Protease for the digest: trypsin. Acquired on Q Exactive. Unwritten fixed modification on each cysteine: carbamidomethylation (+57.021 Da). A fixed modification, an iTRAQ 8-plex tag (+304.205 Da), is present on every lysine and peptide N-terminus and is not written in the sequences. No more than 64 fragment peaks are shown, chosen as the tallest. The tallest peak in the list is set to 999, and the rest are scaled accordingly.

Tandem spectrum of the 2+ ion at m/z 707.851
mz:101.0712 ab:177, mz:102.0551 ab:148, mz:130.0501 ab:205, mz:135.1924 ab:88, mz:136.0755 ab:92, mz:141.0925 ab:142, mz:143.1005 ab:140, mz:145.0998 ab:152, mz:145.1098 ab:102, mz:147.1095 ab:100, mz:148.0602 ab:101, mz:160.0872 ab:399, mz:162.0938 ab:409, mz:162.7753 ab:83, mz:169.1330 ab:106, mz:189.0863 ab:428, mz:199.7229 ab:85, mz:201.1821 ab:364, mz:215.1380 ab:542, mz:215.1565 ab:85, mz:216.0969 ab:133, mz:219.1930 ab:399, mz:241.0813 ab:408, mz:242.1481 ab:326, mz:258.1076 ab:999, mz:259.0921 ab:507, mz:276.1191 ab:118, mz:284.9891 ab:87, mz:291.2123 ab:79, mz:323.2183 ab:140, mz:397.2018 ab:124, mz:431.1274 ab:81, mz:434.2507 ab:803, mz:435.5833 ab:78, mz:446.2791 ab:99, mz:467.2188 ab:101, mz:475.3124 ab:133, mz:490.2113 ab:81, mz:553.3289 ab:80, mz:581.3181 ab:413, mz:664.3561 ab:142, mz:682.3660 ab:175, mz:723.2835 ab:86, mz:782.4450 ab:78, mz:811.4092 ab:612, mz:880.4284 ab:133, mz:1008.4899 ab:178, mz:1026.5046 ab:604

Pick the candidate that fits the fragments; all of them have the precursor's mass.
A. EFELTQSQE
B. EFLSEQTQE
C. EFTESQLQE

C fits best.

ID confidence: secure
Peak labels: Imm-Q (101.0712), Imm-E (102.0551), y1-H2O (130.0501), y1 (148.0602), internal-SQ (216.0969), internal-QL (242.1481), y2-H2O (258.1076), y2-NH3 (259.0921), y2 (276.1191), b1 (434.2507), a2 (553.3289), b2 (581.3181), b3-H2O (664.3561), b3 (682.3660), b4 (811.4092), b5-H2O (880.4284), b6-H2O (1008.4899), b6 (1026.5046)